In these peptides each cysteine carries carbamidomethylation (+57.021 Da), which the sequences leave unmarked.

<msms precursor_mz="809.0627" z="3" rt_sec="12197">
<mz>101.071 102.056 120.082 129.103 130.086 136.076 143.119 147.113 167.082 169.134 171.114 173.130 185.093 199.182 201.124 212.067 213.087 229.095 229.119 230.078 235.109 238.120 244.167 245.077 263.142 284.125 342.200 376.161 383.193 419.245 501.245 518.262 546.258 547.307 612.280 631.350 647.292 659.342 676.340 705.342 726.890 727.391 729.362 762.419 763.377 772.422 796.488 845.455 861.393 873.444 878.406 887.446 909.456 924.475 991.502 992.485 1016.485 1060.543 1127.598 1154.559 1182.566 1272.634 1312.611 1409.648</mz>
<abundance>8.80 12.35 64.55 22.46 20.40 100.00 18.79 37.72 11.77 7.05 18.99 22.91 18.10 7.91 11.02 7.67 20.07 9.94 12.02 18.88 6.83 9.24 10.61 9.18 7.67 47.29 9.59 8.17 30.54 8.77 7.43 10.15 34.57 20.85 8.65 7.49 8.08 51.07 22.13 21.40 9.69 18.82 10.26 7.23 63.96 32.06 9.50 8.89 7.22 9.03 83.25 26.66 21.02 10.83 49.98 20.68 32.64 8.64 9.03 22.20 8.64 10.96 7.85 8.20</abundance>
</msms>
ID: PADVYLIDEPSAYLDSEQRLM
Est. probability: 0.99
Formula: C107H165N25O37S; Theoretical neutral mass: 2424.1519 Da; Intensity explained: 63%; Precursor neutral mass: 2424.166 Da; Residues whose order the peaks leave open: P1-D3, S11-A12, L20-M21
Peak identities: immonium Q = 101.071; immonium E = 102.056; immonium Y = 136.076; internal PS-H2O = 167.082; internal PS = 185.093; internal ID-CO = 201.124; internal ID = 229.119; internal AY = 235.109; internal DE = 245.077; y2 = 263.142; b3 = 284.125; internal LID = 342.200; b4 = 383.193; y3 = 419.245; internal SEQR = 501.245; a5 = 518.262; b5 = 546.258; y4 = 547.307; a6 = 631.350; b6 = 659.342; y5 = 676.340; y12++ = 705.342; y6 = 763.377; b7 = 772.422; y7-NH3 = 861.393; y7 = 878.406; b8 = 887.446; y8 = 991.502; b9 = 1016.485; y9 = 1154.559; b11-H2O = 1182.566; y11 = 1312.611; y12 = 1409.648

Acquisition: Species of origin: Homo sapiens. Experimental condition: method: Q Exactive, LC-MS/MS. The data were collected using HCD fragmentation.